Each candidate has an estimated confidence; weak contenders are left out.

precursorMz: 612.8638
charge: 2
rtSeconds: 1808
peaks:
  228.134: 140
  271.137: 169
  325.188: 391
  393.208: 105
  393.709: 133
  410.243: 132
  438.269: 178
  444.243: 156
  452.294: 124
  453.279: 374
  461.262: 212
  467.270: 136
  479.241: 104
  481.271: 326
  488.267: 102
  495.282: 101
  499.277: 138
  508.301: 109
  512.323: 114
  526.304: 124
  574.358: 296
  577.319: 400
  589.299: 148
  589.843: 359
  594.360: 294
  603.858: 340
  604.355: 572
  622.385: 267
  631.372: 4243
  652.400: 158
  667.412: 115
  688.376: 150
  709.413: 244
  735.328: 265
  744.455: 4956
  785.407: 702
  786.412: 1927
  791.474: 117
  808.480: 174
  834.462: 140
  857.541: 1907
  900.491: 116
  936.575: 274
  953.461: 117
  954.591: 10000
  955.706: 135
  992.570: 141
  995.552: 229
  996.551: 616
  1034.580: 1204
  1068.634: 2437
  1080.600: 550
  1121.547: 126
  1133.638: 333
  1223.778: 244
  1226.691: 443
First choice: GVNPILGLQSVK [99%]
Modifications: none | Calculated mass: 1223.7238 Da | Share of listed intensity explained: 71% | Bonds covered: 7 of 11 | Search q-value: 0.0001 | Protein match: NADP-dependent oxidoreductase domain-containing protein (PDIGIT_LOCUS13549, A0A9W4UP73) | Protein positions: 309-320 | Species: Periconia digitata
Marked peaks:
461.262 y4
574.358 y5
631.372 y6
744.455 y7
857.541 y8
954.591 y9
1068.634 y10
271.137 b3
481.271 b5
594.360 b6
444.243 y4-NH3
936.575 y9-H2O
526.304 y10-NH3++
453.279 a5
603.858 p-H2O++
604.355 p-NH3++
438.269 int. NPIL
622.385 int. PILGLQ

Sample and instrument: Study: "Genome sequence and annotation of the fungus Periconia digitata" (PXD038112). Organism(s): Periconia digitata. Experimental condition: strain: Y3 (CNCM I-4278); material: mycelium. Proteolysis: trypsin. The data come from timsTOF Pro.